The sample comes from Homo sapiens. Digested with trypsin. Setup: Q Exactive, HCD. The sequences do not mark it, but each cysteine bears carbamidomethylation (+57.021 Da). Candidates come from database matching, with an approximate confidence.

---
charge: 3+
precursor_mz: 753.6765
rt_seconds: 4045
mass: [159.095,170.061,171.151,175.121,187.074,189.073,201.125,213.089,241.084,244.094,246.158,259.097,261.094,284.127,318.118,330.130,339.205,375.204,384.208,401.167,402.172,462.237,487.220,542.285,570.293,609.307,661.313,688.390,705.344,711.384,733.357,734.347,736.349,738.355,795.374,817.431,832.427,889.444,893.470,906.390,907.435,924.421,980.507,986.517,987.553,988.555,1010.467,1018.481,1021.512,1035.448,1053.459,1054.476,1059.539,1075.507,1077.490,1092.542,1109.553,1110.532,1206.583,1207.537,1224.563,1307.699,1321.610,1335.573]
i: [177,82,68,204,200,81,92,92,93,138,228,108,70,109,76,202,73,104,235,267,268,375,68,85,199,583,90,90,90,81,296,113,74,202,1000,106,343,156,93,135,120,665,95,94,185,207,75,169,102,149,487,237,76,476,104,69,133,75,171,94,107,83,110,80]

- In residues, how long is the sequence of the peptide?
  It contains 19 residues.

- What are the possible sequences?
  FVHWYVGEGMEEGEFSEAR
Confidence: 99%

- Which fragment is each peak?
  795.374,y7
924.421,y8
609.307,y5
1053.459,y9
1075.507,b9
462.237,y4
832.427,b6
733.357,b5
384.208,b3
246.158,y2
175.121,y1
738.355,y6
187.074,int. GE
570.293,b4
159.095,imm W
1018.481,b8
889.444,b7
1035.448,y9-H2O
244.094,int. GEG
259.097,int. EE
375.204,y3
241.084,int. EE-H2O
189.073,int. GM
318.118,int. EGM
261.094,int. ME

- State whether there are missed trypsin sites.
  No site was missed.

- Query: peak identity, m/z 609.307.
  m/z 609.307 is y5: the last 5 residues (FSEAR), charge 1+.

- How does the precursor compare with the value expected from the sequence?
  From the calculated m/z, 753.6652, an error of +15.0 ppm follows.